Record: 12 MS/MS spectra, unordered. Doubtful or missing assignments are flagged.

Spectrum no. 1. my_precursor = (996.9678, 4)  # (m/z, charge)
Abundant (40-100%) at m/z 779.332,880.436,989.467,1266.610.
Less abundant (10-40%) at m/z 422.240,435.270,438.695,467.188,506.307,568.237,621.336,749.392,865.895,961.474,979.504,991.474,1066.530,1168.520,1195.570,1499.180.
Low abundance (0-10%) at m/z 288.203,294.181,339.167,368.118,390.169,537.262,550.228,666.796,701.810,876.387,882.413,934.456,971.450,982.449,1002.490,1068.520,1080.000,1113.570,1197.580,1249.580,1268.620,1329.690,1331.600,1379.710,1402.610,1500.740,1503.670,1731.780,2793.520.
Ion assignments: y2 +IR = 288.203 | y3 +F = 435.270 | y4 +A = 506.307 | y5 +D = 621.336 | y6 +Q = 749.392 | y7 +M = 880.436 | y8 +V = 979.504 | y9 +S = 1066.530 | y10 +E = 1195.570 | y11 +A = 1266.610 | y12 +L = 1379.710 | b3 +DHD = 368.118 | b4 +V = 467.188 | b5 +T = 568.237 | b7 +PN = 779.332 | b7^2+ = 390.169 | b8 +P = 876.387 | b8^2+ = 438.695 | b9 +L = 989.467 | b29^2+ = 1503.670 | y11-NH3 = 1249.580 | b5-H2O = 550.228 | b9-H2O = 971.450 | b10-H2O = 1068.520 | b33-NH3^2+ = 1731.780 | a9 = 961.474 | internal PPV = 294.181 | internal PNPL = 422.240 | internal PPVQN(deam) = 537.262
Putative peptide: DHDVTPNPLPPVQN(deam)GEASTGEYATNLAESVMQDAFIR (75%) or DHDVTPNPLPPVQNGEASTGEYATN(deam)LAESVMQDAFIR (10%) or something unlisted (15%)

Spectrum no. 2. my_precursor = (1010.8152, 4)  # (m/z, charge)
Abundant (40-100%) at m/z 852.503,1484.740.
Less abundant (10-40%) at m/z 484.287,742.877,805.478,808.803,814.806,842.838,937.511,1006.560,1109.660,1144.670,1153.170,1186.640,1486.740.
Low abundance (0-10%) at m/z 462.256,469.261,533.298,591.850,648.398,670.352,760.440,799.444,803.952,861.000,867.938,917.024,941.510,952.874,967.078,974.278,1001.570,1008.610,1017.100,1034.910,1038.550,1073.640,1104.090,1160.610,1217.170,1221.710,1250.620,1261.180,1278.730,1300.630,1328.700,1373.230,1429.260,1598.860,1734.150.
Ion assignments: y4 = 462.256 | y5 +A = 533.298 | y6 +H = 670.352 | y9 +PAV = 937.511 | y9^2+ = 469.261 | y10 +T = 1038.550 | y12 +DF = 1300.630 | y14 +PS = 1484.740 | y14^2+ = 742.877 | y16^2+ +HL = 867.938 | y25^2+ = 1328.700 | b4 = 484.287 | b8 = 941.510 | b10^2+ +KL = 591.850 | b11^2+ +L = 648.398 | b13^2+ +SH = 760.440 | b14^2+ +S = 803.952 | b16^2+ +LL = 917.024 | b18^2+ +VT = 1017.100 | b19^2+ +L = 1073.640
Putative peptide: LRVDPVNFKLLSHSLLVTLASHLPSDFTPAVHASLDK as its M+2 isotope (99%)
Mods: none; Formula: C185H297N49O52; Monoisotopic mass: 4037.2102 Da; Order taken from the database: L1-D4, P5-F8, K9-L10, V17-T18, A20-S21, H22-L23, P24-S25, D26-F27, P29-V31, S34-K37

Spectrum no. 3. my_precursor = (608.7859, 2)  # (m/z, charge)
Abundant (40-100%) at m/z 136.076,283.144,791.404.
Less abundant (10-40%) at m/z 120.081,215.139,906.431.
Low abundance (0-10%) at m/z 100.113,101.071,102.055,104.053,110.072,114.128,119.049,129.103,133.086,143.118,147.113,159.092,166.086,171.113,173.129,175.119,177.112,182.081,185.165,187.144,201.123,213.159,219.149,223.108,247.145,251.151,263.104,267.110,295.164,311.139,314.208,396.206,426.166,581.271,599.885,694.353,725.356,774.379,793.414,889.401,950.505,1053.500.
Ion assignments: y1 +Y = 182.081 | y4 +RNE = 581.271 | y5 +L = 694.353 | y6 +P = 791.404 | y6^2+ = 396.206 | y8 +FD = 1053.500 | b2 +YF = 311.139 | b3 +D = 426.166 | y7-NH3 = 889.401 | a2 = 283.144 | internal FD = 263.104 | imm. E = 102.055 | imm. F = 120.081 | imm. Y = 136.076
Putative peptide: YFDPLRNEY (99%)
Mods: none; Formula: C57H77N13O17; Monoisotopic mass: 1215.5560 Da; Mass error: +1.0 ppm; Order taken from the database: R6-E8

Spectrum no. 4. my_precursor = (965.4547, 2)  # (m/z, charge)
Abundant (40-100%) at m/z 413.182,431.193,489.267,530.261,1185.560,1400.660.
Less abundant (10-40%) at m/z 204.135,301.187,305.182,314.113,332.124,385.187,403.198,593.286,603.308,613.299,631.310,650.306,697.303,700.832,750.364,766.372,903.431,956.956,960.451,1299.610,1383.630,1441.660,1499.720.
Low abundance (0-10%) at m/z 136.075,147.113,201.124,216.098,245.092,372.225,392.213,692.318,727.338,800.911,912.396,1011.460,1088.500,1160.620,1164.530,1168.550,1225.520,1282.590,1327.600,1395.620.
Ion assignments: y1 +K = 147.113 | y2 +G = 204.135 | y3 +T = 305.182 | y4 +S = 392.213 | y5 +P = 489.267 | y6 +N = 603.308 | y7 +Y = 766.372 | y8 +H = 903.431 | y9 +G = 960.451 | y10 +Q = 1088.500 | y11 +P = 1185.560 | y11^2+ = 593.286 | y12 +N = 1299.610 | y12^2+ = 650.306 | y13 +T = 1400.660 | y13^2+ = 700.832 | y14 +V = 1499.720 | y14^2+ = 750.364 | b2 +FN(-nh3) = 245.092 | b3 +S = 332.124 | b4 +V = 431.193 | b5 +V = 530.261 | b6 +T = 631.310 | b11 = 1164.530 | b12 +Y = 1327.600 | b13 +N = 1441.660 | y11-NH3 = 1168.550 | y12-NH3 = 1282.590 | y13-NH3 = 1383.630 | y13-NH3^2+ = 692.318 | b3-H2O = 314.113 | b4-H2O = 413.182 | b6-H2O = 613.299 | b7-H2O = 727.338 | a4 = 403.198 | precursor-NH3^2+ = 956.956 | internal VT = 201.124 | internal TN = 216.098 | internal PQGHYN = 697.303 | imm. Y = 136.075
Putative peptide: FN(-nh3)SVVTNPQGHYNPSTGK (75%) or something unlisted (25%)

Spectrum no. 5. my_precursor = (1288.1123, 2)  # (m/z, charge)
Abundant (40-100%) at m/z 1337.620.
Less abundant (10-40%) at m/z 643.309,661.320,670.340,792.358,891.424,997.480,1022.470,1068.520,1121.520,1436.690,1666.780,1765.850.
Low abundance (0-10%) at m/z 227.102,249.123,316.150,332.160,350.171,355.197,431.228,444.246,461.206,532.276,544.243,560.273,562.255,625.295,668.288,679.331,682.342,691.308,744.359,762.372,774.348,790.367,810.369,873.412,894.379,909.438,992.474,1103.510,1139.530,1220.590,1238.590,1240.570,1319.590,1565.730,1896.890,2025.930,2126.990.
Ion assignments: y3 +PEA = 316.150 | y4 +K = 444.246 | y6 +PE = 670.340 | y9 +PTE = 997.480 | y10 +A = 1068.520 | y12 +GD = 1240.570 | y13 +P = 1337.620 | y14 +V = 1436.690 | y15 +E = 1565.730 | y16 +T = 1666.780 | y17 +V = 1765.850 | y18 +M = 1896.890 | y19 +E = 2025.930 | y20 +T = 2126.990 | b2 +TF = 249.123 | b3 +T = 350.171 | b6 +VTE = 679.331 | b7 +M = 810.369 | b8 +V = 909.438 | b10 +TE = 1139.530 | b11 +V = 1238.590 | b3-H2O = 332.160 | b4-H2O = 431.228 | b5-H2O = 532.276 | b6-H2O = 661.320 | b7-H2O = 792.358 | b8-H2O = 891.424 | b9-H2O = 992.474 | b10-H2O = 1121.520 | b11-H2O = 1220.590 | internal EP = 227.102 | internal PEK = 355.197 | internal VTEM = 461.206 | internal PTEPEK = 682.342
Putative peptide: TFTVTEMVTEVPGDAPTEPEKPEA (99%)
Mods: none; Formula: C112H175N25O42S; Monoisotopic mass: 2574.2047 Da; Mass error: +2.1 ppm; Order taken from the database: T1-F2, G13-D14, P16-E18, P19-E20, P22-A24

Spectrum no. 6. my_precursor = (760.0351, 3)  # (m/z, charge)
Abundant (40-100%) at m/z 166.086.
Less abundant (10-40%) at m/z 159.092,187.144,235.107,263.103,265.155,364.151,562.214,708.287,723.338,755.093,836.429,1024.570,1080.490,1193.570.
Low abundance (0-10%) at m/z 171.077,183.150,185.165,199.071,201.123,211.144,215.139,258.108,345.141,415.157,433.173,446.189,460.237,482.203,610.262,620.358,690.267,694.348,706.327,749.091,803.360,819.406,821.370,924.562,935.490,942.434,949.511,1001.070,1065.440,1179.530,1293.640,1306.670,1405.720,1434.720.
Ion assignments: y1 +F = 166.086 | y2 +V = 265.155 | b2 +DF = 263.103 | b3 +T = 364.151 | b6 +SEQ = 708.287 | b7 +I = 821.370 | b9 +DE = 1065.440 | b4-H2O = 433.173 | b5-H2O = 562.214 | b7-H2O = 803.360 | a2 = 235.107 | internal EQ = 258.108 | internal SEQ = 345.141 | internal TSEQ = 446.189 | internal NHTE = 482.203
Putative peptide: DFTSEQIDEILQNHTEIVF (90%)
Mods: none; Formula: C101H152N24O36; Monoisotopic mass: 2277.0801 Da; Mass error: +1.5 ppm; Order taken from the database: D1-F2, S4-Q6, D8-E9, I10-I17

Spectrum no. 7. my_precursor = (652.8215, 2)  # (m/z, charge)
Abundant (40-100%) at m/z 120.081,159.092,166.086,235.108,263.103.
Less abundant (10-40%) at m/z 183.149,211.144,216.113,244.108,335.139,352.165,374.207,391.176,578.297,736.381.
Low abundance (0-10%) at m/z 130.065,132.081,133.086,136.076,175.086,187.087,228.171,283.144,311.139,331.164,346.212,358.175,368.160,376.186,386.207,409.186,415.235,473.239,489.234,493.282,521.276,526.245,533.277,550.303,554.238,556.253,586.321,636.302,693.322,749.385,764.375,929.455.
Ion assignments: y1 +F = 166.086 | y2 +W = 352.165 | y3 +G = 409.186 | y4 +F = 556.253 | y7 +PLY = 929.455 | b2 +DF = 263.103 | b3 +L = 376.186 | b4 +P = 473.239 | b5 +L = 586.321 | b6 +Y = 749.385 | y3-H2O = 391.176 | b3-H2O = 358.175 | a2 = 235.108 | internal LP-CO = 183.149 | internal LP = 211.144 | internal GW-CO = 216.113 | internal GW = 244.108 | internal YF-CO = 283.144 | internal YF = 311.139 | internal YFG = 368.160 | internal PLY = 374.207 | internal PLYF = 521.276 | internal YFGW = 554.238 | internal PLYFG = 578.297 | internal PLYFGW = 764.375 | imm. F = 120.081 | imm. Y = 136.076 | imm. W = 159.092
Putative peptide: DFLPLYFGWF (99%)
Mods: none; Formula: C70H85N11O14; Monoisotopic mass: 1303.6277 Da; Mass error: +0.5 ppm; Order taken from the database: D1-F2

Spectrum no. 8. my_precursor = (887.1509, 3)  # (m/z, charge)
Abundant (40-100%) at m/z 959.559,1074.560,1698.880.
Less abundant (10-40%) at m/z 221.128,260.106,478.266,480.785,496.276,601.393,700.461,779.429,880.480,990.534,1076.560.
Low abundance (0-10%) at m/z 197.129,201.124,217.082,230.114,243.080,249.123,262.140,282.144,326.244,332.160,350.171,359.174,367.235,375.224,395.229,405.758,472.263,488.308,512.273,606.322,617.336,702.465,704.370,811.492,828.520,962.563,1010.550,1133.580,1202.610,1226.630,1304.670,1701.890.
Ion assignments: nothing assigned
Putative peptide: unassigned

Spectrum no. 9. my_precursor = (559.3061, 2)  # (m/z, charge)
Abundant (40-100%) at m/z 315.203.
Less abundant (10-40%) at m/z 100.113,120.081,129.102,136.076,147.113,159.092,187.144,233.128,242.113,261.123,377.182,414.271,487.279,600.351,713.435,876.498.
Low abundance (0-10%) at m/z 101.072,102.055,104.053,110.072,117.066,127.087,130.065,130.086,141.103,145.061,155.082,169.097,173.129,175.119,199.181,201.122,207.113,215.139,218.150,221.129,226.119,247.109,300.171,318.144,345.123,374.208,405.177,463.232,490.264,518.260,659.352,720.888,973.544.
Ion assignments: y1 +K = 147.113 | y2 +A = 218.150 | y3 +P = 315.203 | y4 +V = 414.271 | y5 +W = 600.351 | y6 +I = 713.435 | y7 +Y = 876.498 | y8 +P = 973.544 | y8^2+ = 487.279 | b2 +SG = 145.061 | b3 +P = 242.113 | b4 +Y = 405.177 | b5 +I = 518.260 | y1-H2O = 129.102 | y1-NH3 = 130.086 | y2-NH3 = 201.122 | a2 = 117.066 | a4 = 377.182 | a5 = 490.264 | internal GP-CO = 127.087 | internal PA-CO = 141.103 | internal GP = 155.082 | internal PA = 169.097 | internal PY-CO = 233.128 | internal PY = 261.123 | internal IW = 300.171 | internal GPY = 318.144 | internal PYI = 374.208 | internal YIW = 463.232 | internal PYIWV = 659.352 | imm. Y = 136.076 | imm. W = 159.092
Putative peptide: SGPYIWVPAK (99%)
Mods: none; Formula: C55H80N12O13; Monoisotopic mass: 1116.5968 Da; Mass error: +0.8 ppm; Order taken from the database: S1-G2

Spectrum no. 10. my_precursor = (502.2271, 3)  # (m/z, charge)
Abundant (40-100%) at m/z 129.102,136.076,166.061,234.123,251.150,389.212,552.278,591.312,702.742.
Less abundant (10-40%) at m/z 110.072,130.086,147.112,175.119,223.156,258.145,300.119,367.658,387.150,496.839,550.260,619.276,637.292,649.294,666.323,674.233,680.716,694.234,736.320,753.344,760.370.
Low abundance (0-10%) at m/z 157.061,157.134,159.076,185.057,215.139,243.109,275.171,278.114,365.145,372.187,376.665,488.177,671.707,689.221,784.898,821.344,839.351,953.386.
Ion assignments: y1 +K = 147.112 | y2 +Q = 275.171 | y3 +N = 389.212 | y4 +Y = 552.278 | y5 +N = 666.323 | y6 +S = 753.344 | b2 +IH = 251.150 | b5 +PSD = 550.260 | b6 +S = 637.292 | b7^2+ +D = 376.665 | b8 +S = 839.351 | b9 +N = 953.386 | y1-H2O = 129.102 | y1-NH3 = 130.086 | y2-NH3 = 258.145 | y3-NH3 = 372.187 | y5-NH3 = 649.294 | y6-NH3 = 736.320 | b6-H2O = 619.276 | b7-H2O^2+ = 367.658 | b8-H2O = 821.344 | a2 = 223.156 | internal NQ = 243.109 | internal NY = 278.114 | internal PSD = 300.119 | internal SNY = 365.145 | internal PSDS = 387.150 | imm. H = 110.072 | imm. Y = 136.076
Putative peptide: IHPSDSDSNYNQK (75%) or something unlisted (25%)

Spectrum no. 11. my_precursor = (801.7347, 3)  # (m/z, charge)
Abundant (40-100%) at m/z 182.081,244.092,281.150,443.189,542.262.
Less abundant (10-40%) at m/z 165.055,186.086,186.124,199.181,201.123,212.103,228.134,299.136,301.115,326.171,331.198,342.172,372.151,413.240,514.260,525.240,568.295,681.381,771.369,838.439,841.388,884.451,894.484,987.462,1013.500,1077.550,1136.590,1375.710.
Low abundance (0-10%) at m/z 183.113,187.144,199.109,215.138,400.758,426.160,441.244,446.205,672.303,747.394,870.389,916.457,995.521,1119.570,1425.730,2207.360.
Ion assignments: y1 +Y = 182.081 | y2 +V = 281.150 | b2 +DQ = 244.092 | b3 +G = 301.115 | b4 +A = 372.151 | b5 +A = 443.189 | b6 +V = 542.262 | b10 = 987.462 | b5-NH3 = 426.160 | a6 = 514.260 | internal QG = 186.086 | internal PN = 212.103 | internal LN = 228.134 | internal PNS = 299.136 | internal PEV = 326.171 | internal PNSF = 446.205 | internal PEVIE = 568.295 | internal PNSFPE = 672.303 | internal PEVIEL = 681.381
Putative peptide: DQGAAVPNSFPEVIELNVGGQVY (90%)
Mods: none; Formula: C107H163N27O36; Monoisotopic mass: 2402.1754 Da; Mass error: +2.9 ppm; Order taken from the database: D1-Q2, P7-F10, P11-Q21

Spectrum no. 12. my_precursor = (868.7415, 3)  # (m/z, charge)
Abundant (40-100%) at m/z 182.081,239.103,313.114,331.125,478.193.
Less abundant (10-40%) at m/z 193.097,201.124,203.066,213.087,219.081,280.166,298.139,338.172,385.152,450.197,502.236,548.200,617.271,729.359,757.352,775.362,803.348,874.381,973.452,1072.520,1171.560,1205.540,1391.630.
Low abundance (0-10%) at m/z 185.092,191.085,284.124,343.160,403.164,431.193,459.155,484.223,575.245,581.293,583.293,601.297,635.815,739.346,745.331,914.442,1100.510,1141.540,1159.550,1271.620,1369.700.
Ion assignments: y1 +Y = 182.081 | y2 +G = 239.103 | y3 +V = 338.172 | b2 +DS = 203.066 | b3 +Q = 331.125 | b4 +F = 478.193 | b5 +P = 575.245 | b7 +SI = 775.362 | b11 = 1205.540 | b12 +W = 1391.630 | b3-H2O = 313.114 | b7-H2O = 757.352 | a4 = 450.197 | internal PS = 185.092 | internal SM-CO = 191.085 | internal SI = 201.124 | internal PD = 213.087 | internal SM = 219.081 | internal PDA = 284.124 | internal PDAF = 431.193 | internal PSIPDA = 581.293 | internal PDAFW = 617.271 | internal PDAFWW = 803.348
Putative peptide: DSQFPSIPDAFWWAVVSMTTVGY (90%)
Mods: none; Formula: C123H170N26O35S; Monoisotopic mass: 2603.2043 Da; Mass error: -0.6 ppm; Order taken from the database: D1-S2, S6-I7, P8-F11, W13-T20

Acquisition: The sample was prepared from Mus musculus. Digest: trypsin. The mass spectrometer used for acquisition was Q Exactive.